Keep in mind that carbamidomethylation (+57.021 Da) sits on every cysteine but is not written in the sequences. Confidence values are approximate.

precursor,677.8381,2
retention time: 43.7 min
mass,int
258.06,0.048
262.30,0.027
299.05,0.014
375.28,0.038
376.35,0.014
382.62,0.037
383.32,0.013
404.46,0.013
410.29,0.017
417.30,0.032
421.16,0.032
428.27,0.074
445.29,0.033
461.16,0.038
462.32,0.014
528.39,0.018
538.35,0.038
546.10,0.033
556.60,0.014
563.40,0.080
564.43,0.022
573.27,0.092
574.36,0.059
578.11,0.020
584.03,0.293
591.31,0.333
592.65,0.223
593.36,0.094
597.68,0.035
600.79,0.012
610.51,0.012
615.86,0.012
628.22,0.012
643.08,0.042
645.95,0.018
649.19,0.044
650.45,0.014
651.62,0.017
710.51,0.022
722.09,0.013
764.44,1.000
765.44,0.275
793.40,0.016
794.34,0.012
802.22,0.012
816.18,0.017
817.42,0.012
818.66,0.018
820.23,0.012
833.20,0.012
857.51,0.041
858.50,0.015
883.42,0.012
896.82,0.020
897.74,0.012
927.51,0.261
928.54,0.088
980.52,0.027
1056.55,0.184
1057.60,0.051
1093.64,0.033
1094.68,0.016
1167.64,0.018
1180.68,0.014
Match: GLQEYPEYISR
Conf.: 0.99
Lower-ranked matches: nothing close
PTMs: none | Formula: C61H91N15O20 | Calculated mass: 1353.6565 Da | Matched intensity: 75% | Cleavages seen: 7 of 10 | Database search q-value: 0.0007 | Source protein: malate synthase (MS-ICL, Q8LPA6) | Protein positions: 539-549
Peak labels: 262.30 is y2, 375.28 is y3, 538.35 is y4, 764.44 is y6, 927.51 is y7, 1056.55 is y8, 592.65 is y9^2, 428.27 is b4, 591.31 is b5, 980.52 is b8, 1093.64 is b9, 584.03 is y9-18^2, 573.27 is b5-18, 563.40 is a5, 765.44 is y6 isotope, 928.54 is y7 isotope, 1057.60 is y8 isotope, 1094.68 is b9 isotope

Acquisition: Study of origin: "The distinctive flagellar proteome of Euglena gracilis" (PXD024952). The material is from Euglena gracilis. Conditions of this sample: strain: Z1; medium: Hutner's medium; material: flagellar fraction. Digested with trypsin. Fragmentation: CID; instrument: LTQ Orbitrap Velos. Low-resolution MS/MS; allow 0.5 m/z on fragment masses.